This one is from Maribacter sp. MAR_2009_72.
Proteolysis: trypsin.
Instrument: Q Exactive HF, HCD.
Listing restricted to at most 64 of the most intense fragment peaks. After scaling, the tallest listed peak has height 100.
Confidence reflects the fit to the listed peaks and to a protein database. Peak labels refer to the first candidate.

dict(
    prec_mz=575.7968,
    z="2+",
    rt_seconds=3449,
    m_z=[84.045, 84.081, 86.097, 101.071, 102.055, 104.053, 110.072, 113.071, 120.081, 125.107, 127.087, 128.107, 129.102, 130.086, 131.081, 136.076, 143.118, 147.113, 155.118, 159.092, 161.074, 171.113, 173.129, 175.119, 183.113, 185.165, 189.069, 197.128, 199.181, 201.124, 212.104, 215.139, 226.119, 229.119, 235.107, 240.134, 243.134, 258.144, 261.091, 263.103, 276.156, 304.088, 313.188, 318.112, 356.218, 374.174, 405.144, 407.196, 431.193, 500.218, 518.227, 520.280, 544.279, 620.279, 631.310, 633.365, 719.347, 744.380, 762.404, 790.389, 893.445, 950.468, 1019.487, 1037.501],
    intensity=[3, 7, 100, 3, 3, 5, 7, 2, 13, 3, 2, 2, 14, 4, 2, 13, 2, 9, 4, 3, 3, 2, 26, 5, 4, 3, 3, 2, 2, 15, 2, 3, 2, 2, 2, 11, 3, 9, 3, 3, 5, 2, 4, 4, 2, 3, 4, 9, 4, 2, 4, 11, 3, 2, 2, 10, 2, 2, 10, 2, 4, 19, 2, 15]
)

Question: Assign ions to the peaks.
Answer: 86.097 is imm(L/I) | 173.129 is a2 | 950.468 is y8 | 201.124 is b2 | 1037.501 is y9 | 129.102 is y1-H2O | 240.134 is b3-H2O | 520.280 is y4 | 762.404 is y6 | 633.365 is y5 | 407.196 is y3 | 258.144 is b3 | 147.113 is y1 | 84.081 is imm(K-NH3) | 104.053 is imm(M) | 276.156 is y2 | 318.112 is int. GME | 431.193 is int. GMEI | 405.144 is int. SGME | 893.445 is y7 | 130.086 is y1-NH3 | 518.227 is b5 | 183.113 is b2-H2O | 189.069 is int. GM | 84.045 is imm(E-H2O) | 215.139 is int. EI-CO | 102.055 is imm(E) | 161.074 is int. GM-CO | 261.091 is int. ME | 374.174 is int. MEI | 243.134 is int. EI | 631.310 is b6 | 356.218 is int. EIL | 500.218 is b5-H2O | 1019.487 is y9-H2O

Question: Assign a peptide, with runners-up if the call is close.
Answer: LSGMEILMEK
Estimated confidence: 0.99

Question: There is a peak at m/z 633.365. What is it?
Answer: m/z 633.365 is identified as y5, representing the last 5 residues (ILMEK), charge 1+.

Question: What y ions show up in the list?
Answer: y1, y2, y3, y4, y5, y6, y7, y8 and y9.

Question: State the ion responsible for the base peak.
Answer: Ion: imm(L/I). m/z: 86.097. Corresponds to the immonium ion of leucine or isoleucine.

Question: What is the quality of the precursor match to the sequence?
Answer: The error is +1.5 ppm relative to the theoretical m/z of 575.7960.